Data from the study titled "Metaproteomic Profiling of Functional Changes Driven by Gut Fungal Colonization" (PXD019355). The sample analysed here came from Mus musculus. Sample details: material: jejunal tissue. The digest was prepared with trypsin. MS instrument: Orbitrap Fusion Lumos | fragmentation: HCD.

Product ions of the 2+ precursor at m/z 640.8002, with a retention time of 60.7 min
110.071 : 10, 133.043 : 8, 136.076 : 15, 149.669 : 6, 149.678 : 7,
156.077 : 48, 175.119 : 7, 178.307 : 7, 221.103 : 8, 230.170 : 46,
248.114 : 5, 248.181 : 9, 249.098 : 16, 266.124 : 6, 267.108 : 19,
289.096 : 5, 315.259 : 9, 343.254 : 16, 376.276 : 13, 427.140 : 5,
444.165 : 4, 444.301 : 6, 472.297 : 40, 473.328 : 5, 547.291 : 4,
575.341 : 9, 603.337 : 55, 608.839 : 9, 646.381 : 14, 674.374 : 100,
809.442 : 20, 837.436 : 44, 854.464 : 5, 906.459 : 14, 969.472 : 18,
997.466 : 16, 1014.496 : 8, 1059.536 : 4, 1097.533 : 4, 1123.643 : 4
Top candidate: (tmt)-LEMAYC(cam)QH
Match confidence: 99%
Modified residues: a TMT 6/10/11-plex tag on the N-terminus and carbamidomethylation on C6; Formula: C52[13C]4H86N13[15N]O16S2; Monoisotopic mass: 1279.5892 Da; Mass error: -2.6 ppm; Share of listed intensity explained: 79%; Source protein: 2-oxoglutarate dehydrogenase complex component E1 (Ogdh, Q60597); Position in protein: 210-217; Taxon: Mus musculus; Observed mass: 1279.586 Da
Identified fragments: imm. H 110.071, imm. C(cam) 133.043, imm. Y 136.076, y1 156.077, cleaved tag 230.170, y2-H2O 266.124, y2-NH3 267.108, int C(cam)Q 289.096, a1 315.259, b1 343.254, y3-NH3 427.140, y3 444.165, a2 444.301, b2 472.297, a3 575.341, b3 603.337, a4 646.381, b4 674.374, a5 809.442, b5 837.436, a6 969.472, b6 997.466